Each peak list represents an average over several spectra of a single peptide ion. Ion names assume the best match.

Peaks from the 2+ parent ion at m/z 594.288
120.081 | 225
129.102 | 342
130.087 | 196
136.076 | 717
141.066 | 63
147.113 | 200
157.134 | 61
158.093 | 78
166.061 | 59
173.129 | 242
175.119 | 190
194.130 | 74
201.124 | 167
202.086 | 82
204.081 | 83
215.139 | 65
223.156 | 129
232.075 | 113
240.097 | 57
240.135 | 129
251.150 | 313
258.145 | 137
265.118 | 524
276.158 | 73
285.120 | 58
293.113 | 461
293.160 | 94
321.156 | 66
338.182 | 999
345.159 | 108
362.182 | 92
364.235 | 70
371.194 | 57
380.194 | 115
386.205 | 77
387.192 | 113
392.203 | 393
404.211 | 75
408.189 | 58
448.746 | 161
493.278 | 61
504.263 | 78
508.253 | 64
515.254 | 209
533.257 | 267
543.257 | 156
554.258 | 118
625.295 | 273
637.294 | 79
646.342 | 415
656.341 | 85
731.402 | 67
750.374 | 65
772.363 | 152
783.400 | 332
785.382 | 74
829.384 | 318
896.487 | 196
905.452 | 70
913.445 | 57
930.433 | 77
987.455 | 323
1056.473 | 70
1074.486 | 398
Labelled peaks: y1 at 175.119; y2 at 338.182; y4 at 554.258; y5 at 625.295; y6 at 772.363; y7 at 829.384; y8 at 930.433; y9 at 987.455; y10 at 1074.486; b2 at 201.124; b3 at 258.145; y1-NH3 at 158.093; y2-NH3 at 321.156; y10-H2O at 1056.473; b3-H2O at 240.135; a2 at 173.129; imm F at 120.081; imm Y at 136.076
Proposed peptide: ISGTGFATDYR [near certain]
PTMs: none
Chemical formula: C52H78N14O18
Calculated monoisotopic mass: 1186.5619 Da
Bonds covered: 9 of 10
Order not shown by the fragments: T8-D9

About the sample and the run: In terms of species, the sample is from Escherichia coli. Fragmentation = HCD.